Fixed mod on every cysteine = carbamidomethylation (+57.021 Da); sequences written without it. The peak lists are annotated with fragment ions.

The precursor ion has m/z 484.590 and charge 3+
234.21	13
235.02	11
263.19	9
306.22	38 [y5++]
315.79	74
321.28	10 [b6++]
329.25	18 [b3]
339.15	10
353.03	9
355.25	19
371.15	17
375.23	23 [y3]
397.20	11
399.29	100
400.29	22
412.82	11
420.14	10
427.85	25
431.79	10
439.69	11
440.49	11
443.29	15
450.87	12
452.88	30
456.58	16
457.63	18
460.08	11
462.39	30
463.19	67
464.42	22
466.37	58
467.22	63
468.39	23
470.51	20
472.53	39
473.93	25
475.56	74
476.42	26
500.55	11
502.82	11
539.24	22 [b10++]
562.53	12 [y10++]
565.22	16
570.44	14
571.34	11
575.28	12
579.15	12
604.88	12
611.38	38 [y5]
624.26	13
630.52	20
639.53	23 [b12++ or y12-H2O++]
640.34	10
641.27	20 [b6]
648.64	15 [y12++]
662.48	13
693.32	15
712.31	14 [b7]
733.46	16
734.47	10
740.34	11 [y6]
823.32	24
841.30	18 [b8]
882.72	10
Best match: RGDLQAAEHVAER [0.99]
Modified residues: none
Elemental formula: C59H98N22O21
Calculated mass: 1450.7277 Da
Explained intensity: 18%
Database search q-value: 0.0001

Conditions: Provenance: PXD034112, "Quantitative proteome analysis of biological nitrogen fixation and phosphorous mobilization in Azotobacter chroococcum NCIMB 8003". The sample: organism: Azotobacter chroococcum; strain: NCIMB 8003; material: cells. Digestion of the proteins employed trypsin. Tandem mass spectra were obtained on Orbitrap Fusion by means of CID fragmentation. Fragment m/z values are accurate only to about 0.5.